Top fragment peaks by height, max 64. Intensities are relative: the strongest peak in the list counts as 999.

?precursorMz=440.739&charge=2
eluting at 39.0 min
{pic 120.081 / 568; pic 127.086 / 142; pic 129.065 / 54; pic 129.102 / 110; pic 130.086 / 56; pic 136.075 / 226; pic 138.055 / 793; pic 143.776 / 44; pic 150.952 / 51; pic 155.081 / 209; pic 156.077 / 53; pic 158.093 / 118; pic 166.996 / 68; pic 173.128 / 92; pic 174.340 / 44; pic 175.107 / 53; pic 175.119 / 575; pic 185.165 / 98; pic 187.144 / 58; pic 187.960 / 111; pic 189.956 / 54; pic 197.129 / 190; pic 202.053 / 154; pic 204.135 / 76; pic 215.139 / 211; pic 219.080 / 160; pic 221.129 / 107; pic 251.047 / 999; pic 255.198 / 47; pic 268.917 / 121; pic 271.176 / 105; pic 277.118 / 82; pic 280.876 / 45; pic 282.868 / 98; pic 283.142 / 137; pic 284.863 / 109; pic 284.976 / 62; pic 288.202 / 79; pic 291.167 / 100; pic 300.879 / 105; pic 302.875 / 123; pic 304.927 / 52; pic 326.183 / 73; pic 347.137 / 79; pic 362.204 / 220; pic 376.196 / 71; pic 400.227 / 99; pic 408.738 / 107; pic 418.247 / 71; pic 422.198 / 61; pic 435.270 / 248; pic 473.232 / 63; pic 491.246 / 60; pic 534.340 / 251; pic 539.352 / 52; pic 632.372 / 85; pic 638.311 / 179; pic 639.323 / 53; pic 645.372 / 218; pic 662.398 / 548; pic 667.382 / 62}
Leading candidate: AM[Oxidation]QVFLR (confident)
Mods: oxidation on M2 | Calculated monoisotopic mass: 879.4637 Da | Intensity explained: 37% | Protein: Spectrin (PTSG_09540, F2ULA6) | Protein's organism: Salpingoeca rosetta | Residues the ladder does not order: A1-M2
Peak annotations: 175.12 y1, 288.20 y2, 435.27 y3, 534.34 y4, 662.40 y5, 219.08 b2, 347.14 b3, 158.09 y1-NH3, 271.18 y2-NH3, 418.25 y3-NH3, 645.37 y5-NH3, 155.08 b2-CH4SO, 283.14 b3-CH4SO, 408.74 p-CH4SO²⁺, 120.08 Imm-F

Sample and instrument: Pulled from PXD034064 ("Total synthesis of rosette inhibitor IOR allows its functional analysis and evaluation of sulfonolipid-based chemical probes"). The peptides come from proteins digested with trypsin.